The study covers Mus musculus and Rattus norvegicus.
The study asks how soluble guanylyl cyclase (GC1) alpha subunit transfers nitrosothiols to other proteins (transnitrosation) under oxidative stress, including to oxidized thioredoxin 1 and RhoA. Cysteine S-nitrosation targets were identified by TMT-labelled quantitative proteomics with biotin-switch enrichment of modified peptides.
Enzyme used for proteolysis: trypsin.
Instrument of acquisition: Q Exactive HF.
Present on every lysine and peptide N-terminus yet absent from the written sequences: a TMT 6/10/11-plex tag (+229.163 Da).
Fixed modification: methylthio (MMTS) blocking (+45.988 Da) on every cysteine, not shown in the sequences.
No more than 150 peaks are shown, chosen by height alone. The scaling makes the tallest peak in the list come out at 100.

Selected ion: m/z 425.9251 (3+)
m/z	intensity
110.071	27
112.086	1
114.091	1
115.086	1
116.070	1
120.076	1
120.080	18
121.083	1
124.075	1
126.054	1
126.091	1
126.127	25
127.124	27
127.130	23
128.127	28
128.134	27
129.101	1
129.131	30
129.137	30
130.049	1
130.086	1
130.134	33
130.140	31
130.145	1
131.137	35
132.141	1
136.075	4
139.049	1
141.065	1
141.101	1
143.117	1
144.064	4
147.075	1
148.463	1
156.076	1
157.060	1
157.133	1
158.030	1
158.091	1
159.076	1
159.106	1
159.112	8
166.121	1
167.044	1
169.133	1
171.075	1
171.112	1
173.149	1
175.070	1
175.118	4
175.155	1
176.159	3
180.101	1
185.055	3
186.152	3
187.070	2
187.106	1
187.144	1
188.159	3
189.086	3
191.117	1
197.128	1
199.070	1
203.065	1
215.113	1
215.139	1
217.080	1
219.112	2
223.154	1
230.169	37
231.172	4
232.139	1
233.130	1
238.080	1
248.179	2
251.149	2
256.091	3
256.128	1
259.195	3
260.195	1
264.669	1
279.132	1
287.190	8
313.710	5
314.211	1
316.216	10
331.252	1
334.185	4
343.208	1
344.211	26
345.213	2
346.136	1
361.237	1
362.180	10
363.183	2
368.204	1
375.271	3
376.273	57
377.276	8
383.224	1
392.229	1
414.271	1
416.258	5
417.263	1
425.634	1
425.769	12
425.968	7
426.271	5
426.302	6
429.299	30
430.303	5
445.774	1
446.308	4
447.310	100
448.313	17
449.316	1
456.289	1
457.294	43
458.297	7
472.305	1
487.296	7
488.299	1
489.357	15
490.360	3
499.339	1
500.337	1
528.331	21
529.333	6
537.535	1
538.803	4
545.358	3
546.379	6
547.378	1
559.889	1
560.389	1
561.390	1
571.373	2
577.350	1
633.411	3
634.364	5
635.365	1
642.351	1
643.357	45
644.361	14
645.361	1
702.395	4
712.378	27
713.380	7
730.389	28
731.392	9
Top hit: GGIADSVAK
Estimated probability: 99%
Lower-ranked matches: n/a
Formula: C50[13C]8H100N12[15N]2O17
Monoisotopic mass: 1274.7600 Da
Precursor error: -5.1 ppm
Bond coverage: 8 of 8
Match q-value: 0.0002
Observed mass: 1274.753 Da
Order not shown by the fragments: none
Fragment annotation:
y2	447.31
y1	376.27
b5	643.36
b3	457.29
tag ion	230.17
tag reporter	131.14
tag reporter	130.13
tag reporter	130.14
tag reporter	129.13
tag reporter	129.14
a3	429.30
tag reporter	128.13
b6	730.39
b6-H2O	712.38
tag reporter	127.12
tag reporter	128.13
b2	344.21
tag reporter	126.13
tag reporter	127.13
b4	528.33
y2 iso1	448.31
b5 iso1	644.36
a2	316.22
b6 iso1	731.39
b1	287.19
y1 iso1	377.28
internal SV-CO	159.11
b3 iso1	458.30
b6-H2O iso1	713.38
y3	546.38
b4 iso1	529.33
a3 iso1	430.30
a6	702.40
tag ion iso1	231.17
internal DS-H2O	185.06
y4	633.41
a1	259.20
b2 iso1	345.21
internal AD	187.07
internal GI	171.11
a4	500.34
internal GI-CO	143.12
y3 iso1	547.38
b5 iso2	645.36
y2 iso2	449.32
internal SV	187.11
tag reporter iso1	132.14
internal AD-CO	159.08
a1 iso1	260.20
tag reporter	130.15
internal DS	203.07
internal DS-CO	175.07